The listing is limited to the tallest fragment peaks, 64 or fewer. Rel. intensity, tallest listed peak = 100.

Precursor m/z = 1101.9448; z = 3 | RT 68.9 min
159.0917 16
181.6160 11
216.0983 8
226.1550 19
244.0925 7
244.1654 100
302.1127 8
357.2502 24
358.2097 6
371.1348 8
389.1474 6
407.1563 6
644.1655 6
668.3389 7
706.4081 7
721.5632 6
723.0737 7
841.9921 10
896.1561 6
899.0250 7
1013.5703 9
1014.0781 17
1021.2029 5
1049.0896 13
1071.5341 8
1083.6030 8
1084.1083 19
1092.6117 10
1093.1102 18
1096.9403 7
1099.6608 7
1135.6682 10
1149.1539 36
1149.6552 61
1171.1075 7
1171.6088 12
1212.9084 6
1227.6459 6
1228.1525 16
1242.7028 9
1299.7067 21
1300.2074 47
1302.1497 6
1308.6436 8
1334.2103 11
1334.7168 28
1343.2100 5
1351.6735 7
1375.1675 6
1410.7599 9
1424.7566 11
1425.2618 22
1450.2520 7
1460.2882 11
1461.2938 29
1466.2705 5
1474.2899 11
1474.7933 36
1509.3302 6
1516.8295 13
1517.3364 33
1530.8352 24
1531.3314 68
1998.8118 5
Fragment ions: 244.1654 -> y2 +PK; 357.2502 -> y3 +L; 706.4081 -> y6 +SYV; 1099.6608 -> b9; 841.9921 -> b15^2; 1013.5703 -> b18^2 +ITE; 1049.0896 -> b19^2 +A; 1092.6117 -> b20^2 +S; 1149.1539 -> b21^2 +I; 1299.7067 -> b23^2 +WD; 1343.2100 -> b24^2 +S; 1424.7566 -> b25^2 +Y; 1474.2899 -> b26^2 +V; 1530.8352 -> b27^2 +L; 226.1550 -> y2-H2O; 358.2097 -> b3-NH3; 1083.6030 -> b20-H2O^2; 1084.1083 -> b20-NH3^2; 1334.2103 -> b24-H2O^2; 1334.7168 -> b24-NH3^2; 371.1348 -> internal WDS-H2O; 389.1474 -> internal WDS; 159.0917 -> immonium W; 1014.0781 -> b18^2 iso1; 1093.1102 -> b20^2 iso1; 1149.6552 -> b21^2 iso1; 1300.2074 -> b23^2 iso1; 1425.2618 -> b25^2 iso1; 1474.7933 -> b26^2 iso1; 1531.3314 -> b27^2 iso1
Putative peptide: KFVIRNIVEAAAVRDITEASIWDSYVLPK
P(correct): 0.90
Modifications: none
Formula: C152H243N39O43
Monoisotopic mass: 3302.8027 Da
Bonds covered: 11 of 28
Source protein: Small ribosomal subunit protein eS26 (RpS26, P13008)
Organism: Drosophila melanogaster
Measured neutral mass: 3302.813 Da

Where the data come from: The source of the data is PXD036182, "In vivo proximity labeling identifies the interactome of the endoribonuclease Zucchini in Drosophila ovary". Sample organism: Drosophila melanogaster. Sample details: material: ovary; extract: streptavidin-enriched biotinylated peptides. Enzyme used for proteolysis: trypsin. The instrument in this experiment was Orbitrap Eclipse; ions were fragmented by HCD.